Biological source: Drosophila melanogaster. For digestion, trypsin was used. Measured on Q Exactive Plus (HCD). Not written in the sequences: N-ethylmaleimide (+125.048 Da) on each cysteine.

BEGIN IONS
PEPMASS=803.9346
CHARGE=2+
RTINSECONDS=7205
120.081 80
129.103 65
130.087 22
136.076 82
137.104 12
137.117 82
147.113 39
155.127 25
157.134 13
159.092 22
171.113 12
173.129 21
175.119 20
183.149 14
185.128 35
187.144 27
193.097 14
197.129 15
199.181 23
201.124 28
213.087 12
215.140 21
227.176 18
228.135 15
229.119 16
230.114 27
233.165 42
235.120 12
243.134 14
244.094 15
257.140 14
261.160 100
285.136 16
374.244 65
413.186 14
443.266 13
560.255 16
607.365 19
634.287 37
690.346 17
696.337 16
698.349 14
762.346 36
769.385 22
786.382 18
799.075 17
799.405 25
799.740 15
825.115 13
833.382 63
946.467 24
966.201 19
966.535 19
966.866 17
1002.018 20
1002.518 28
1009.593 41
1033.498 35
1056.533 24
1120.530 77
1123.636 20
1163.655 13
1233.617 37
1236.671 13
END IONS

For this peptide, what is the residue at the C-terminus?
R = arginine.

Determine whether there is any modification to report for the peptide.
Yes, the peptide is modified: oxidation on M12 and a heavy SILAC label on R14.

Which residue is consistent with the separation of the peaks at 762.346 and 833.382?
The gap amounts to 71.036; the matching residue is alanine (A) at residue mass 71.037.

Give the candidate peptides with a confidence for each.
LFILSSLAQSQM(ox)SR(+10)
Certainty: firm, 99%
Not ruled out: none

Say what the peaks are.
185.13 → y1
634.29 → y5
762.35 → y6
833.38 → y7
946.47 → y8
1033.50 → y9
1120.53 → y10
1233.62 → y11
261.16 → b2
374.24 → b3
698.35 → y6-CH4SO
769.39 → y7-CH4SO
1056.53 → y10-CH4SO
233.17 → a2
120.08 → imm. F

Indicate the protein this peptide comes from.
Headcase protein (heca, Q9N2M8), residues 481 to 494.

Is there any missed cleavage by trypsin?
It has none.

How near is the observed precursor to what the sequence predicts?
The error is +7.6 ppm relative to the theoretical m/z of 803.9285.